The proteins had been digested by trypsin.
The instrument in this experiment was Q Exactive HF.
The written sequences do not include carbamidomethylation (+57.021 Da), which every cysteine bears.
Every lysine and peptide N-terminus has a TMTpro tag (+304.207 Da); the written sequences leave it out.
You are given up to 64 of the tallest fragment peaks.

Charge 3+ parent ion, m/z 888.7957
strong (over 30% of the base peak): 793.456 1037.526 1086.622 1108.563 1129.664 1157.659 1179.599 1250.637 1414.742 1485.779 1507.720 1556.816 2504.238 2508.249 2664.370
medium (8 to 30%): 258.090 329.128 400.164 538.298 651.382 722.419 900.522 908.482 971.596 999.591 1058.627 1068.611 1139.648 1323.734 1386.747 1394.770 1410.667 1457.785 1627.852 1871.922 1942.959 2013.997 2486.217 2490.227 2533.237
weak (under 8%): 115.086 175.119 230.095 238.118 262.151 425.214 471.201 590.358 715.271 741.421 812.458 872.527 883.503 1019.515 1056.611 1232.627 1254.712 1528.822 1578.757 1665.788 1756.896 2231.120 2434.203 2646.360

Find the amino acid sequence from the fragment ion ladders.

For the precursor at m/z 888.7957 in charge state 3+, the neutral mass is 2663.365 Da.

Beginning at water plus a proton (19.018), read the y ions from the C-terminus:
y1 175.119: +156.101 = R
y2 262.151: +87.032 = S
y3 425.214: +163.063 = Y
y4 538.298: +113.084 = L/I
y5 651.382: +113.084 = L/I
y6 722.419: +71.037 = A
y7 793.456: +71.037 = A
y8 908.482: +115.026 = D
y9 1037.526: +129.044 = E
y10 1108.563: +71.037 = A
y11 1179.599: +71.036 = A
y12 1250.637: +71.038 = A
y13 1410.667: +160.030 = C(+57.02)
y14 1507.720: +97.053 = P
y15 1578.757: +71.037 = A
y16 1665.788: +87.031 = S
y? 2231.120: +565.332 = a gap of unknown composition
From the end of the y ladder to the whole peptide (MH+): 433.25 = E with the terminal +304.21

Take a proton (1.007) as the start and read the b series from the N-terminus:
b2 590.358: +589.351 = tentatively E + R, or V + W, after taking off the terminal +304.21, order unknown
b? 900.522: +310.164 = a gap of unknown composition
b? 999.591: +99.069 = V
b? 1086.622: +87.031 = S
b? 1157.659: +71.037 = A
b? 1254.712: +97.053 = P
b? 1414.742: +160.030 = C(+57.02)
b? 1485.779: +71.037 = A
b? 1556.816: +71.037 = A
b? 1627.852: +71.036 = A
b? 1756.896: +129.044 = E
b? 1871.922: +115.026 = D
b? 1942.959: +71.037 = A
b? 2013.997: +71.038 = A

Given the precursor mass, the b ion at 590.358 and the y ion at 2231.120 break bonds that are 156.10 apart: R

The steps fix ER[gap 310.164]VSAPCAAAEDAALLYSR, where a mass stands for residues that they leave open. Any L could be I.

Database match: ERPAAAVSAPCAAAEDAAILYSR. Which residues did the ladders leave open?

310.164 Da is PAAA, whose residues add up to 310.164.
The whole peptide comes to 2663.366 Da, against 2663.365 measured.

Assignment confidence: very strong, 99%
Fragment ions: 175.119 (y1), 230.095 (int(PC-CO)), 258.090 (int(PC)), 262.151 (y2), 329.128 (int(APC)), 400.164 (int(APCA)), 425.214 (y3), 471.201 (int(PCAAA)), 538.298 (y4), 590.358 (b2), 651.382 (y5), 722.419 (y6), 741.421 (b4-NH3), 793.456 (y7), 812.458 (b5-NH3), 872.527 (a6), 883.503 (b6-NH3), 900.522 (b6), 908.482 (y8), 971.596 (a7), 999.591 (b7), 1019.515 (y9-H2O), 1037.526 (y9), 1058.627 (a8), 1068.611 (b8-H2O), 1086.622 (b8), 1108.563 (y10), 1129.664 (a9), 1139.648 (b9-H2O), 1157.659 (b9), 1179.599 (y11), 1232.627 (y12-H2O), 1250.637 (y12), 1254.712 (b10), 1386.747 (a11), 1410.667 (y13), 1414.742 (b11), 1457.785 (a12), 1485.779 (b12), 1507.720 (y14), 1528.822 (a13), 1556.816 (b13), 1578.757 (y15), 1627.852 (b14), 1665.788 (y16), 1756.896 (b15), 1871.922 (b16), 1942.959 (b17), 2013.997 (b18), 2231.120 (y22), 2664.370 (precursor)